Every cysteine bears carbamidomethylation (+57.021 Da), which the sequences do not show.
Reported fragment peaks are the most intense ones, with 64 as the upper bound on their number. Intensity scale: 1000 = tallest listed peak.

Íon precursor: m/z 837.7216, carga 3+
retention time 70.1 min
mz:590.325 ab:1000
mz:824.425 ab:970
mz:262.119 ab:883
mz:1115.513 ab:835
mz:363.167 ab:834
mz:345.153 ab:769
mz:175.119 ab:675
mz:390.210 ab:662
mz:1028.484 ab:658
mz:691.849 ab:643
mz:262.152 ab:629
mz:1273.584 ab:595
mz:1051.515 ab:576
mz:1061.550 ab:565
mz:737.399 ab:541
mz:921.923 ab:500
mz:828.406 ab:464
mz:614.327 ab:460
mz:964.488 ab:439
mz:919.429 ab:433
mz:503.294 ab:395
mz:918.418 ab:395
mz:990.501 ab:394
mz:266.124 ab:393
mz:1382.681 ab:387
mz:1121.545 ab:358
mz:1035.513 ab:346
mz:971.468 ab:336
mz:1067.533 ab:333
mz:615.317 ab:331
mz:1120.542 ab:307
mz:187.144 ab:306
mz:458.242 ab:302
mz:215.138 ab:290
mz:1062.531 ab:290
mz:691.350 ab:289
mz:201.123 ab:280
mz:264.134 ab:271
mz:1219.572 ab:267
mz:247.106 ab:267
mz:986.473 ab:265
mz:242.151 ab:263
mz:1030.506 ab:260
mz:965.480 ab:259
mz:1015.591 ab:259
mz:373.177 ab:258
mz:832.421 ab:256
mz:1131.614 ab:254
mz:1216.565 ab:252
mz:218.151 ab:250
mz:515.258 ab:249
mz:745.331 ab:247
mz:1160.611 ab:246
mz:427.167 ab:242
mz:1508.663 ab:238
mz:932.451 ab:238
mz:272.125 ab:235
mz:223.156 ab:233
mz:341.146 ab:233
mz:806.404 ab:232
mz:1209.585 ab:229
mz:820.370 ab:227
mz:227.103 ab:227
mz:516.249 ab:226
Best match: FNTIGVSDGISM(+15.99)GTSGM(+15.99)SFSLQSR (prob. 99%)
Chemical formula: C104H167N29O39S2 | Theoretical neutral mass: 2510.1417 Da | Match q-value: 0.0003 | Protein: Dihydroxy-acid dehydratase, N-termnial part (DAD, D7FUH0) | Residues: 87-110 | Species: Ectocarpus siliculosus | Precursor neutral mass: 2510.143 Da
Peaks accounted for: y1 = 175.119 | y2 = 262.152 | y3 = 390.210 | y4 = 503.294 | y5 = 590.325 | y6 = 737.399 | y7 = 824.425 | y8 = 971.468 | y9 = 1028.484 | y10 = 1115.513 | y11 = 1216.565 | y12 = 1273.584 | b2 = 262.119 | b3 = 363.167 | y9-64 = 964.488 | y10-64 = 1051.515 | y12-64 = 1209.585 | y14-18^2+ = 745.331 | b3-18 = 345.153 | b4-18 = 458.242 | b5-18 = 515.258 | b5-17 = 516.249 | b6-18 = 614.327 | b6-17 = 615.317 | int. TI-28 = 187.144 | int. IS = 201.123 | int. TI = 215.138 | int. LQ = 242.151

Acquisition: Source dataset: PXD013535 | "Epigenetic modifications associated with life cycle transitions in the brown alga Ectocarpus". Species sampled: Ectocarpus siliculosus. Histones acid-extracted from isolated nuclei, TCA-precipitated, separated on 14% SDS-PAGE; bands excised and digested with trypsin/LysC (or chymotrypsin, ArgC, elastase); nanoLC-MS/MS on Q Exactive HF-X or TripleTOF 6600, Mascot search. Experimental condition: strain: Ec32; material: histones from isolated nuclei; extract: acid-extracted histones, SDS-PAGE gel band, protease digest. Digestion: trypsin. The spectra come from Q Exactive HF-X, and fragmentation was by HCD.